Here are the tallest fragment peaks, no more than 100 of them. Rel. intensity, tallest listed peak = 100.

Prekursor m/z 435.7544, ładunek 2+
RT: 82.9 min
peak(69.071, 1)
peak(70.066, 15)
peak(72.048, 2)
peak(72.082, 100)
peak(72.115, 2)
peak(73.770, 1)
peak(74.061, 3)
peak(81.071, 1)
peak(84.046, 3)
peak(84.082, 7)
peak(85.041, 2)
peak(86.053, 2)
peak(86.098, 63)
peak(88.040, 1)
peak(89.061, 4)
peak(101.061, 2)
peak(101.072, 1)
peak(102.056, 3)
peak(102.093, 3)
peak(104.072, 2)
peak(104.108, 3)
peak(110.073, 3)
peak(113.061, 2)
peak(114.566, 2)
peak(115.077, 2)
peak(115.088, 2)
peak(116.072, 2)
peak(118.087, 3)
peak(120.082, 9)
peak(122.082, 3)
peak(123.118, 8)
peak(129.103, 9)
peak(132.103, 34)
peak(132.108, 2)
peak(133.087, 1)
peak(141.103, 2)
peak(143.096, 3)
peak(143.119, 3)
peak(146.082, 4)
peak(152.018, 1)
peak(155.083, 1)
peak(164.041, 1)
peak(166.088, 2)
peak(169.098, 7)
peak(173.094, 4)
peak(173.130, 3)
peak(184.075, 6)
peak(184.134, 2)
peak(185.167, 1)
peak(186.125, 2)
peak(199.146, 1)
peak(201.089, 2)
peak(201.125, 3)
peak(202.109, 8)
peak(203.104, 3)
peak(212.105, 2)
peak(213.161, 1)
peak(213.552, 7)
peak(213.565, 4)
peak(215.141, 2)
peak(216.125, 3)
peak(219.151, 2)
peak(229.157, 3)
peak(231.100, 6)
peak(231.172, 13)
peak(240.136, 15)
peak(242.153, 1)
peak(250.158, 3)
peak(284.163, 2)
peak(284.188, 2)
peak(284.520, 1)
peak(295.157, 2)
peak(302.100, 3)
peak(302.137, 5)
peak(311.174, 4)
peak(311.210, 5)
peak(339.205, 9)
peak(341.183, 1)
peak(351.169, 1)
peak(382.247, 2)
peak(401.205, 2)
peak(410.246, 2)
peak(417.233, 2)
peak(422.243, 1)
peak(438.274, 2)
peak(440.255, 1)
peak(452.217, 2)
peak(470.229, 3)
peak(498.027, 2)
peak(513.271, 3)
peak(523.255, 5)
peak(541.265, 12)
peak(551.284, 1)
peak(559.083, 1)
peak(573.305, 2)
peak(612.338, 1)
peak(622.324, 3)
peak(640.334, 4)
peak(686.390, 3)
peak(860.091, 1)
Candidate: TEAPAAVVI
Match confidence: 99%
Calculated mass: 869.4858 Da; Mass error: +9.7 ppm; Share of listed intensity explained: 64%; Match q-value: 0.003; Protein: rRNA methyltransferase 3, mitochondrial (MRM3, Q9HC36); Precursor neutral mass: 869.494 Da
Labelled peaks: y1 (132.103), y2 (231.172), b2 (231.100), b3 (302.137), b5 (470.229), b6 (541.265), b7 (640.334), y2-H2O (213.161), b5-H2O (452.217), b6-H2O (523.255), b7-H2O (622.324), a1 (74.061), a2 (203.104), a6 (513.271), a7 (612.338), internal AP-CO (141.103), internal AP (169.098), internal EA-CO (173.094), internal VV (199.146), internal EA (201.089), internal APA (240.136), internal AAV (242.153), internal APAA (311.174), internal PAAV (339.205), internal PAAVV (438.274), immonium P (70.066), immonium V (72.082), immonium E-H2O (84.046), immonium L/I (86.098), immonium E (102.056)

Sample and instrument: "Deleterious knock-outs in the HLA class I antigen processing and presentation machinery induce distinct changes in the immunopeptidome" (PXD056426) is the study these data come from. The sample was obtained from Homo sapiens. HLA-I complexes immunoprecipitated with cross-linked W6/32 antibody from 10^8 cells, C18 desalting, iRT spike-in; Easy-nLC 1200 with 450 mm C18 column, 120 min gradient, Q Exactive HF-X, DDA Top20 and DIA. Conditions of this sample: strain: HAP1; material: cultured cells; extract: HLA class I immunopeptides (W6/32 immunoprecipitation). No protease digestion was performed before the peptides were measured. Fragmented by HCD.